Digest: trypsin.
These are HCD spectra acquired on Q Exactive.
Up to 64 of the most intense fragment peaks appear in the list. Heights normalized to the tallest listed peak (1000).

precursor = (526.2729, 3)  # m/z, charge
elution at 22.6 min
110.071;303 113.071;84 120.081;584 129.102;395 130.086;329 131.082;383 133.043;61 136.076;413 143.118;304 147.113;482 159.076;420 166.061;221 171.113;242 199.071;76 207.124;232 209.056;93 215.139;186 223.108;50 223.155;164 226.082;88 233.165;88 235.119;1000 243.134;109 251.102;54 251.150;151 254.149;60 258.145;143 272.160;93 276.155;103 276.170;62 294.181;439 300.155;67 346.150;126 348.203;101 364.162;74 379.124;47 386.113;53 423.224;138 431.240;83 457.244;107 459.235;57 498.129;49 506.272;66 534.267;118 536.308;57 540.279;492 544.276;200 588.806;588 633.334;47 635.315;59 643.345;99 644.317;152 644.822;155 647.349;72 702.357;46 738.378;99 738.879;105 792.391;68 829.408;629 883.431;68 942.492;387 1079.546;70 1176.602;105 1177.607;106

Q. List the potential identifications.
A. TGLEPHIGEVSYFK
ID confidence: very strong, 99%

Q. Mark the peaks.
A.
mz,ion
147.113,y1
294.181,y2
457.244,y3
544.276,y4
643.345,y5
829.408,y7
942.492,y8
1079.546,y9
540.279,y9^2
1176.602,y10
588.806,y10^2
738.378,y13^2
159.076,b2
272.160,b3
635.315,b6
129.102,y1-H2O
130.086,y1-NH3
276.170,y2-H2O
644.317,y11-H2O^2
254.149,b3-H2O
131.082,a2
143.118,internal-GL-CO
171.113,internal-GL
207.124,internal-PH-CO
215.139,internal-LE-CO
223.108,internal-SY-CO
223.155,internal-HI-CO
235.119,internal-PH
243.134,internal-LE
251.102,internal-SY
251.150,internal-HI
300.155,internal-GLE
346.150,internal-EPH-H2O
348.203,internal-PHI
364.162,internal-EPH
534.267,internal-PHIGE
633.334,internal-PHIGEV
110.071,imm(H)
120.081,imm(F)
136.076,imm(Y)
644.822,y11-H2O^2 isotope
738.879,y13^2 isotope
1177.607,y10 isotope

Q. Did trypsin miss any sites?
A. The peptide contains none.

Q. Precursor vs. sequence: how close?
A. +2.3 ppm, based on a calculated m/z of 526.2717.

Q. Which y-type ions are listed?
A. y1, y2, y3, y4, y5, y7, y8, y9, y10 and y13.